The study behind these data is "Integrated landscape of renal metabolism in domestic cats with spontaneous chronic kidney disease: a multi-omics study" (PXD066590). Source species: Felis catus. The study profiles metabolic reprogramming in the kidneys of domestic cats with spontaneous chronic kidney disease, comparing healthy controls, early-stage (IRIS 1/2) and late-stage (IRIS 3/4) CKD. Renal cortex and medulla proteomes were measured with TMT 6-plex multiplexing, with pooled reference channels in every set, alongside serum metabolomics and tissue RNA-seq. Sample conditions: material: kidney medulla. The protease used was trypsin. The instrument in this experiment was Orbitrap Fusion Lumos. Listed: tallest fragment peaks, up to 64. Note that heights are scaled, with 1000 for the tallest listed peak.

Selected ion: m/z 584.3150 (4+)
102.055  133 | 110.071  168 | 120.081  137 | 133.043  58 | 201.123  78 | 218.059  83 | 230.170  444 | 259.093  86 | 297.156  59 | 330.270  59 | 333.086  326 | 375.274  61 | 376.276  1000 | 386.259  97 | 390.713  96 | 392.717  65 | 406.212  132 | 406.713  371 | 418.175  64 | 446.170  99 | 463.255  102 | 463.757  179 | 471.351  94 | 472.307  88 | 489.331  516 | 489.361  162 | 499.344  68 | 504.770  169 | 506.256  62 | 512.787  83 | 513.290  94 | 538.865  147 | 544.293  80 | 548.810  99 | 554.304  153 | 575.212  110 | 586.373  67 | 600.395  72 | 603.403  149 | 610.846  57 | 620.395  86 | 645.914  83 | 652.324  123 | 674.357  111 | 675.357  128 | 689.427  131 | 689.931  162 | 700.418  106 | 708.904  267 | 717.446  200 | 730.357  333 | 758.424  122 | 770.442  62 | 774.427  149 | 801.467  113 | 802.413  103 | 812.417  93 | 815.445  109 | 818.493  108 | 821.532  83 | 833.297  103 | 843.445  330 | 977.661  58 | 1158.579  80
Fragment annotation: y1+ +K(tmt) 376.276; y2+ +L 489.361; y3+ +N 603.403; y4+ +N 717.446; y5+ +T 818.493; b2+ +C(cam)G 218.059; b3+ +D 333.086; b4+ +L 446.170; b5+ +E 575.212; b7+ +EE 833.297; b9++ +LK(tmt) 652.324; y2-H2O+ 471.351; y3-NH3+ 586.373; y4-NH3+ 700.418; y5-NH3+ 801.467; a1+ 133.043; a4+ 418.175; int. ELK(tmt) 600.395; immonium E 102.055; intact tag 230.170
Match: C(cam)GDLEEELK(tmt)NVTNNLK(tmt) (confidence 99%)
Molecular formula: C93[13C]8H170N24[15N]2O34S
Explained intensity: 38%
Backbone bonds with an ion: 11 of 15
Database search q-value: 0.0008
From protein: Tropomyosin 4 (TPM4, A0ABI7YWS0)
Residues: 190-205
Species: Felis catus